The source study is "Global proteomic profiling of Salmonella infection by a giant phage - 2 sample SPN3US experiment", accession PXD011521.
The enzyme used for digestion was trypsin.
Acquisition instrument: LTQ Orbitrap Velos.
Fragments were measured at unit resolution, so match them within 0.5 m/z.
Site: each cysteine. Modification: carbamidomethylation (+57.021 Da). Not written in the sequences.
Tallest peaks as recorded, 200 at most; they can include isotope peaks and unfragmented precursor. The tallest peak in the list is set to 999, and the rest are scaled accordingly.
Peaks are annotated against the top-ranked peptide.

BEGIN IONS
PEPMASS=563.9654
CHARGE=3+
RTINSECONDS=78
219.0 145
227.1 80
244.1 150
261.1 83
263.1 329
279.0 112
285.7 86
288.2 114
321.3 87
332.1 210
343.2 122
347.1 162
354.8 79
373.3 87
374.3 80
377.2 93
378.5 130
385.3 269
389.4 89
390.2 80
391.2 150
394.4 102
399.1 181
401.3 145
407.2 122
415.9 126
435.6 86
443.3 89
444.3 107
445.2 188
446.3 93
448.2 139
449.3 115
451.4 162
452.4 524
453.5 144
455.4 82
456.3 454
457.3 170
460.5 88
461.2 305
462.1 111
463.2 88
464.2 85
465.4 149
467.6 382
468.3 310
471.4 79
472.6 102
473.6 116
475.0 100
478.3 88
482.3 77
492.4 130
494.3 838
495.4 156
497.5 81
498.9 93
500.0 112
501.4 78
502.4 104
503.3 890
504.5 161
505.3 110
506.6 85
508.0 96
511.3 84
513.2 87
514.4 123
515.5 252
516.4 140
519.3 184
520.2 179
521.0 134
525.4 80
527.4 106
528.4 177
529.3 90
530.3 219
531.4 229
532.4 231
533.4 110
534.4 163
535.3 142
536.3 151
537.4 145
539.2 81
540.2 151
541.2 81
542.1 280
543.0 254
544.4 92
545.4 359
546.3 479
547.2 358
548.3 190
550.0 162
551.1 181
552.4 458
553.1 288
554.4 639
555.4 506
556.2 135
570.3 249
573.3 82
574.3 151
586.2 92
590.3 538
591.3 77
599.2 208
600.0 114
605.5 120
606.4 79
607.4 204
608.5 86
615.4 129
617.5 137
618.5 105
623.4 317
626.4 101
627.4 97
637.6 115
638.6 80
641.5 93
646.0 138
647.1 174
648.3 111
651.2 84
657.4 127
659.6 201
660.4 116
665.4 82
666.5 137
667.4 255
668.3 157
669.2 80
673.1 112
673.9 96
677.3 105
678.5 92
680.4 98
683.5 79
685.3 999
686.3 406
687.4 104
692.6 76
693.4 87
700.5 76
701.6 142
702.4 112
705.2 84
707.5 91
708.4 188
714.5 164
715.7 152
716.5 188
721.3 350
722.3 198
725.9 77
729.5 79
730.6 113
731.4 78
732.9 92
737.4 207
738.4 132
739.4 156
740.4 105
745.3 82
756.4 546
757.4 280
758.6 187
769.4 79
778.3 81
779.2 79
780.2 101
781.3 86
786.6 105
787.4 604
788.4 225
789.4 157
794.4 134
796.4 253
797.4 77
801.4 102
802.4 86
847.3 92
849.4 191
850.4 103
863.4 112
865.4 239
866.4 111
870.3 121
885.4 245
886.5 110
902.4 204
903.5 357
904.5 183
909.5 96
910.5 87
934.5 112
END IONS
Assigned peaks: 288.2: y2, 456.3: y4, 570.3: y5, 685.3: y6, 756.4: y7, 903.5: y8, 452.4: y8 2+, 623.4: y11 2+, 261.1: b2, 445.2: b4, 787.4: b7, 934.5: b8, 467.6: b8 2+, 503.3: b9 2+, 769.4: b7-H2O, 494.3: b9-H2O 2+, 457.3: y4 iso1, 686.3: y6 iso1, 757.4: y7 iso1, 788.4: b7 iso1, 904.5: y8 iso1
Shortlist:
1) LM(ox)ALITQFADNPALR (prob. 90%)
Modifications: oxidation on M2; Elemental formula: C75H124N20O22S; Precursor error: -10.4 ppm; Intensity explained: 24%; Residues the ladder does not order: L1-M2, A3-L4, I5-Q7, P12-A13, L14-R15